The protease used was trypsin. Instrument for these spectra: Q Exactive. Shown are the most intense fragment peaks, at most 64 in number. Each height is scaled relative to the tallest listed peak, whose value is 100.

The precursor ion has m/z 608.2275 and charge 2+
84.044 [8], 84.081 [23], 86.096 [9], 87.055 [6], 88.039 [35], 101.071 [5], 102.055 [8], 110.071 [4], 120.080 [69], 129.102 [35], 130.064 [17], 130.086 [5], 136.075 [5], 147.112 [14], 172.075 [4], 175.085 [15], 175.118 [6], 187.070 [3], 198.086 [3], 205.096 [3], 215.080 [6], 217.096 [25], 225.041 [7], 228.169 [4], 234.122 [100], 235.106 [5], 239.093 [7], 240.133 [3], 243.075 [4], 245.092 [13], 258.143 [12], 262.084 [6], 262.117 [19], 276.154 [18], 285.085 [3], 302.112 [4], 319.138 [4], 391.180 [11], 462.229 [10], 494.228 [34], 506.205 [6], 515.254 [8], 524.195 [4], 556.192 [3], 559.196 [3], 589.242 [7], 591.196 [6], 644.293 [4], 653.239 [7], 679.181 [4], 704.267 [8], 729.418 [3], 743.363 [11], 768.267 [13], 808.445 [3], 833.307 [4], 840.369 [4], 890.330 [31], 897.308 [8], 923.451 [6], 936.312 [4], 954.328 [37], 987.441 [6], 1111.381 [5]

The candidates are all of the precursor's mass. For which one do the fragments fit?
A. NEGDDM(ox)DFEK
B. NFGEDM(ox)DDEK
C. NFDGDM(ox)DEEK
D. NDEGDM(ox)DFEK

B, sequence NFGEDM(ox)DDEK.

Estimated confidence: 99%
Ion assignments:
a2 234.12
F immonium 120.08
y8 954.33
D immonium 88.04
y1-H2O 129.10
y8-CH4SO 890.33
K-NH3 immonium 84.08
b2 262.12
y2 276.15
y1 147.11
b2-NH3 245.09
y6 768.27
y2-H2O 258.14
y3 391.18
y6-CH4SO 704.27
E immonium 102.06
y7 897.31
E-H2O immonium 84.04
y5 653.24
y5-CH4SO 589.24
a1 87.06
y4 506.21
y1-NH3 130.09
y8-H2O 936.31
b3 319.14
b3-NH3 302.11
y7-CH4SO 833.31
internal-FG 205.10
internal-GE 187.07